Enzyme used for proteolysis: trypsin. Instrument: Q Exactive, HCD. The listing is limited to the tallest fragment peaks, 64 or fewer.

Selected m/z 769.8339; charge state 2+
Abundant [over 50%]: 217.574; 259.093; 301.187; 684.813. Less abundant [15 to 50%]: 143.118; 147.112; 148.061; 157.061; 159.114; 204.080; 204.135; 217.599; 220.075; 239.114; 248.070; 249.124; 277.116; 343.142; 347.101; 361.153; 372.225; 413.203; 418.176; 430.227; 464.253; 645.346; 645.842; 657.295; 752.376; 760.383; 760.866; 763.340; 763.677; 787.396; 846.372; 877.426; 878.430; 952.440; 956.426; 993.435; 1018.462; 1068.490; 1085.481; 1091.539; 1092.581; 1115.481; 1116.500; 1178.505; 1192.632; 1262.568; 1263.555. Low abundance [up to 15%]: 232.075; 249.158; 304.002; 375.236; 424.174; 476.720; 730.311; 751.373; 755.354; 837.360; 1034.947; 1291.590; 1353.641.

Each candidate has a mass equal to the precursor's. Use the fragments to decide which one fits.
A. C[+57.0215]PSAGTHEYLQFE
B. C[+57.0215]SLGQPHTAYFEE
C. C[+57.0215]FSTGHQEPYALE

B.

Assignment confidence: 0.99
Fragment annotation:
| m/z | ion |
|---|---|
| 148.061 | y1 +E |
| 424.174 | y3 +FE |
| 993.435 | y8 |
| 1178.505 | y10 +GQ |
| 1291.590 | y11 +L |
| 248.070 | b2 +C[+57.0215]S |
| 361.153 | b3 +L |
| 418.176 | b4 +G |
| 952.440 | b9 |
| 476.720 | b9^2+ |
| 1115.481 | b10 +Y |
| 1262.568 | b11 +F |
| 259.093 | y2-H2O |
| 343.142 | b3-H2O |
| 220.075 | a2 |
Another precursor seems to contribute: C[+57.0215]ADVTLEGQVYPGK/2 at m/z 768.87, with y1 147.112, y2 204.135, b2 232.075, y3 301.187, b3 347.101, y4 464.253, b8 846.372